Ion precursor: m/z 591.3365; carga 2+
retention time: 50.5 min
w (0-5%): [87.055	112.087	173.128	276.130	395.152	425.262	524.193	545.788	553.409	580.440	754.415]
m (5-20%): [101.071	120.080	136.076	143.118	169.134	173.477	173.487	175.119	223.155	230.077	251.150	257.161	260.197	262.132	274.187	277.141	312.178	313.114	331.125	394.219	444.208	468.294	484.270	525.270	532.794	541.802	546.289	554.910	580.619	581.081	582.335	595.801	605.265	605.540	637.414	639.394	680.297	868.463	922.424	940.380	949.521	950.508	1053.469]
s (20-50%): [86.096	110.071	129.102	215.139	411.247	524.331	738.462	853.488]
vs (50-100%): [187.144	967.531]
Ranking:
1) TLNDTLLHRV	near certain
Modifications: none
Chemical formula: C51H88N16O16
Precursor mass error: +1.7 ppm
Matched intensity: 64%
Cleavages seen: 8 of 9
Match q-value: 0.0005
Source protein: Calpain-1 catalytic subunit (CAPN1, P07384)
Protein's organism: Homo sapiens
Observed mass: 1180.658 Da
Marked peaks: 274.187 (y2) | 411.247 (y3) | 524.331 (y4) | 637.414 (y5) | 738.462 (y6) | 853.488 (y7) | 967.531 (y8) | 484.270 (y8++) | 215.139 (b2) | 444.208 (b4) | 532.794 (b9++) | 257.161 (y2-NH3) | 394.219 (y3-NH3) | 949.521 (y8-H2O) | 950.508 (y8-NH3) | 187.144 (a2) | 582.335 (parent-H2O++) | 223.155 (internal LH-CO) | 230.077 (internal ND) | 251.150 (internal LH) | 313.114 (internal NDT-H2O) | 331.125 (internal NDT) | 86.096 (imm L/I) | 87.055 (imm N) | 110.071 (imm H) | 112.087 (imm R-NH3)

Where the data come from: Sampled organism(s): Homo sapiens. Experimental condition: run type: fraction series; strain: SK-N-MC expressing HLA-A*02:01; material: cells; health: Ewing sarcoma; treatment: interferon gamma; dose: 100 IU/mL; time: 24 h; extract: HLA class I peptides (bb7.2 immunoprecipitation); fraction: 10. These peptides were analyzed without prior protease digestion. Acquisition details: instrument Orbitrap Fusion, fragmentation HCD.